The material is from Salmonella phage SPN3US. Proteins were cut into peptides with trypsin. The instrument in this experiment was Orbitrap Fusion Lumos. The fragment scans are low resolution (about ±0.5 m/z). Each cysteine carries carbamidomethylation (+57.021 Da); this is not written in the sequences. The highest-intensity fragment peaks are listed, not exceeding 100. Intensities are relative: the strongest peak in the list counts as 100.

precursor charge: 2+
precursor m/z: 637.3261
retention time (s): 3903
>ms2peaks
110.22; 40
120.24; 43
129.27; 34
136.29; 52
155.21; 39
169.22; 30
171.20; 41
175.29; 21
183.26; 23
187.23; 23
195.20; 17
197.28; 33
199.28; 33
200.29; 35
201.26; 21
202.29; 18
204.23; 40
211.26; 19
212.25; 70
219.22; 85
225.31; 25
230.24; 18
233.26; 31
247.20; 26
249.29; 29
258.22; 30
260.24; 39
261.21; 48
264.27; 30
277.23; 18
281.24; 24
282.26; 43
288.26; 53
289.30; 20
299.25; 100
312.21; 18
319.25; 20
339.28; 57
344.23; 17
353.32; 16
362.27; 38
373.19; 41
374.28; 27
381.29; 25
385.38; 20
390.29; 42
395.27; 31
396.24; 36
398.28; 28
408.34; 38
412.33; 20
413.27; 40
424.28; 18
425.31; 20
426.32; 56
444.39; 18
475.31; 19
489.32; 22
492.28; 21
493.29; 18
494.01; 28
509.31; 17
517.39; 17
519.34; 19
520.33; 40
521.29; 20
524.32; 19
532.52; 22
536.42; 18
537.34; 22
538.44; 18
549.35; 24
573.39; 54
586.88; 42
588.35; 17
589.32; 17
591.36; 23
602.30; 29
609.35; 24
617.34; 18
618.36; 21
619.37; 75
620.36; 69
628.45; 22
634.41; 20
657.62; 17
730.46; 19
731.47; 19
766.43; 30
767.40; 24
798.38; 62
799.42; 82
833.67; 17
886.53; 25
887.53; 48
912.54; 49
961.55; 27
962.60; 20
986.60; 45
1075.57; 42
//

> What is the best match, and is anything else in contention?
1. TPYLYFVADGK, very strong, 99%

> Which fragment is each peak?
y7 = 799.42 | Y immonium = 136.29 | y8 = 912.54 | F immonium = 120.24 | y10²⁺ = 586.88 | y9 = 1075.57 | y4 = 390.29 | a2 = 171.20 | y2 = 204.23 | b3 = 362.27 | b2 = 199.28 | y5 = 489.32 | parent-H2O²⁺ = 628.45 | y6-H2O = 618.36 | y3 = 319.25 | b4 = 475.31 | b3-H2O = 344.23

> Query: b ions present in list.
b2, b3 and b4.

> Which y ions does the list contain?
y2, y3, y4, y5, y7, y8, y9 and y10.